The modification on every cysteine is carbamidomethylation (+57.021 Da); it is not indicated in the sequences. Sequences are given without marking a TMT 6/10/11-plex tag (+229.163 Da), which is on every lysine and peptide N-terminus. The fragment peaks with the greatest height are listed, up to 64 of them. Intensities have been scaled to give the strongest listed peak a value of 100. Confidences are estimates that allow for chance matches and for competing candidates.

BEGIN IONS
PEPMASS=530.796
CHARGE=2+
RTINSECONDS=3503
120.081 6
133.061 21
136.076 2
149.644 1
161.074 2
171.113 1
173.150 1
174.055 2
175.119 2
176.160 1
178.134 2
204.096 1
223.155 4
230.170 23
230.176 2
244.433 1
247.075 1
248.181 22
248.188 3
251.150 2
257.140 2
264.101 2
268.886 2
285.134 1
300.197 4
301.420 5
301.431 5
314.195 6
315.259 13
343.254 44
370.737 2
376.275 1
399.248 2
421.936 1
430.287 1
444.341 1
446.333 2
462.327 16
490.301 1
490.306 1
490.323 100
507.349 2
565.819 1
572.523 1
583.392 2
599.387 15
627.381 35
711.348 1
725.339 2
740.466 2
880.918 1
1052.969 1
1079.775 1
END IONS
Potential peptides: {"LFHLGMN": "high"}
Modified residues: only the fixed ones | Theoretical neutral mass: 1059.5738 Da | Share of listed intensity explained: 78% | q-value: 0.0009 | Protein match: Sulfide:quinone oxidoreductase, mitochondrial (Sqor, Q9R112) | Observed mass: 1059.577 Da
Peaks accounted for: 120.081 is imm(F) | 133.061 is y1 | 171.113 is internal-LG | 223.155 is internal-HL-CO | 230.170 is intact tag | 247.075 is y2-NH3 | 251.150 is internal-HL | 257.140 is internal-FH-CO | 264.101 is y2 | 285.134 is internal-FH | 315.259 is a1 | 343.254 is b1 | 370.737 is b4 2+ | 399.248 is b5 2+ | 462.327 is a2 | 490.323 is b2 | 599.387 is a3 | 627.381 is b3 | 740.466 is b4

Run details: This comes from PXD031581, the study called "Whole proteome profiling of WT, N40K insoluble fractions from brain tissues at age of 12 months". Organism: Mus musculus. The digesting enzyme was trypsin. These are HCD spectra acquired on Q Exactive HF.